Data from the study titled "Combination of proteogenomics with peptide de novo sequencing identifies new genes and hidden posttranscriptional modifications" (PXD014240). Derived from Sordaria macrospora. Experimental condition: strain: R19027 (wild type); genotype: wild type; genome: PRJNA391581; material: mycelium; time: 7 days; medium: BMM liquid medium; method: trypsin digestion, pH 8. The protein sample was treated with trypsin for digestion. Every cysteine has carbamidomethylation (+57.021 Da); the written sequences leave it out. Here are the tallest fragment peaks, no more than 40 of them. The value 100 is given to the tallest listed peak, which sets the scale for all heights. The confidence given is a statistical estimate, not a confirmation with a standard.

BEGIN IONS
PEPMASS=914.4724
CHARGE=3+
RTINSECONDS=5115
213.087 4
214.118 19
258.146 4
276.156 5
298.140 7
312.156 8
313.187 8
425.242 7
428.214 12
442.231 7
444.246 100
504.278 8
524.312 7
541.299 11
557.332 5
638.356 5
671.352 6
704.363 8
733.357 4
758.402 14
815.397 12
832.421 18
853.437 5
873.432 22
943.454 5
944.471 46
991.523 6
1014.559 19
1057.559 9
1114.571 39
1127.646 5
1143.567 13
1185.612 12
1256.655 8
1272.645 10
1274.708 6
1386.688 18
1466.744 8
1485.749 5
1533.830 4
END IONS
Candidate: NVVDLYGAPDVLVNSAGIADSNIPAEK (prob. 99%)
PTMs: none | Molecular formula: C120H193N31O42 | Mass error: +1.3 ppm | Share of listed intensity explained: 84% | Taxon: Sordaria macrospora | Peptide ends: one end was not made by the enzyme | Stretches of unproven order: N1-V2, G7-A8, P9-V11, S21-N22, P24-A25, E26-K27
Matched peaks:
* 276.156 = y2
* 444.246 = y4
* 557.332 = y5
* 758.402 = y7
* 873.432 = y8
* 944.471 = y9
* 1057.559 = y10
* 1114.571 = y11
* 1185.612 = y12
* 1272.645 = y13
* 1386.688 = y14
* 1485.749 = y15
* 214.118 = b2
* 313.187 = b3
* 428.214 = b4
* 541.299 = b5
* 704.363 = b6
* 832.421 = b8
* 1143.567 = b11
* 1256.655 = b12
* 258.146 = y2-H2O
* 815.397 = b8-NH3
* 213.087 = int PD
* 298.140 = int PAE
* 312.156 = int PDV
* 425.242 = int PDVL
* 524.312 = int PDVLV
* 638.356 = int PDVLVN